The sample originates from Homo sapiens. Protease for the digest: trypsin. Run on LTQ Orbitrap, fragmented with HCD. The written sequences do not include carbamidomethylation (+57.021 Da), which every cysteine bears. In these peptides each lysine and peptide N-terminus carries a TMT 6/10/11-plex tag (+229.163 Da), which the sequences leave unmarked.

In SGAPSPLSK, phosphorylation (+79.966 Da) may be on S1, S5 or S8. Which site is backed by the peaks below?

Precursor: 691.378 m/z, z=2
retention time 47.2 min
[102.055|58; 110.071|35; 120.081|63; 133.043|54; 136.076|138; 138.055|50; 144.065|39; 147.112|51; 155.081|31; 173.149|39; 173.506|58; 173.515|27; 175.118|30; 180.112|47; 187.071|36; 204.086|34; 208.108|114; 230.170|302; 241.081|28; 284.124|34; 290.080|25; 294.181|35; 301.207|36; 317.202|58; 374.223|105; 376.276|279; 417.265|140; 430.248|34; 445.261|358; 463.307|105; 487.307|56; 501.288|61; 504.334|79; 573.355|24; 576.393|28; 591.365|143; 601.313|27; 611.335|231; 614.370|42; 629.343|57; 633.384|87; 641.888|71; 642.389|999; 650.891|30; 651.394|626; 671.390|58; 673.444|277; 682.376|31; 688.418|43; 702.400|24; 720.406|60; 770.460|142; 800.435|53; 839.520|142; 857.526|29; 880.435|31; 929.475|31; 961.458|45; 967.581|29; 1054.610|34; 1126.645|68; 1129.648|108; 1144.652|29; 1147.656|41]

The observation of y2 at 463.307, y3 at 576.393 and y4 at 673.444 is consistent with S5 and inconsistent with S8. The signal assigned to b1 at 317.202, b2 at 374.223 and b3 at 445.261 is compatible with S5 and not with S1. Modified at S5: SGAPS[+79.9663]PLSK.

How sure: 0.99
Assignments: 376.276 y1, 463.307 y2, 576.393 y3, 673.444 y4, 317.202 b1, 374.223 b2, 445.261 b3, 839.520 y6-H3PO4, 967.581 y8-H3PO4, 611.335 b5-H3PO4, 417.265 a3, 642.389 prec-H3PO4^2, 682.376 prec-H2O^2, 230.170 whole tag